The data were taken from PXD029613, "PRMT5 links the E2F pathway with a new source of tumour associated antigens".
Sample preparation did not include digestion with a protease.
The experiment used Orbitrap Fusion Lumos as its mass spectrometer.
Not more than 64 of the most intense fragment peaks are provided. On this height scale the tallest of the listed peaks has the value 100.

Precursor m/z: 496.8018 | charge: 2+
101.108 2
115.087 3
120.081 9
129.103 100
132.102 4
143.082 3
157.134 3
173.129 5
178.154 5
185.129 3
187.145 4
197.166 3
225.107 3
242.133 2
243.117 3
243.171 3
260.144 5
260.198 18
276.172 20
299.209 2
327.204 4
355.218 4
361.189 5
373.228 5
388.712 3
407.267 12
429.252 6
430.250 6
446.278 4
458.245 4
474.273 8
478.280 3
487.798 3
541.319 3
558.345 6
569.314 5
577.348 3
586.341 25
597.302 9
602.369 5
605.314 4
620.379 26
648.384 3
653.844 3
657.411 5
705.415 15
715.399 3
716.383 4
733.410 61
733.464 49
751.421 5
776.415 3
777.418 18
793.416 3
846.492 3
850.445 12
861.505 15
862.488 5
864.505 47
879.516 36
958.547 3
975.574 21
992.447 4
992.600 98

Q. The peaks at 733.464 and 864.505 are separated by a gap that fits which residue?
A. Delta = 131.041; match: methionine (M) (residue mass 131.040).

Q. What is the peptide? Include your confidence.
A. KMLGGVFKI
Probability correct: 99%

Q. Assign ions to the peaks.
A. a1 at 101.108, immonium F at 120.081, y1 at 132.102, b2-H2O at 242.133, b2-NH3 at 243.117, y2-NH3 at 243.171, b2 at 260.144, y2 at 260.198, internal FK at 276.172, internal LGGV at 327.204, b3-H2O at 355.218, internal GGVF at 361.189, b3 at 373.228, y3 at 407.267, b4 at 430.250, precursor-H2O++ at 487.798, a6 at 558.345, b6-NH3 at 569.314, b6 at 586.341, y6 at 620.379, a7 at 705.415, b7-H2O at 715.399, b7-NH3 at 716.383, b7 at 733.410, y7 at 733.464, b8 at 861.505, y8 at 864.505, precursor at 992.600

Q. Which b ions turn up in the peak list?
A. b2, b3, b4, b6, b7 and b8.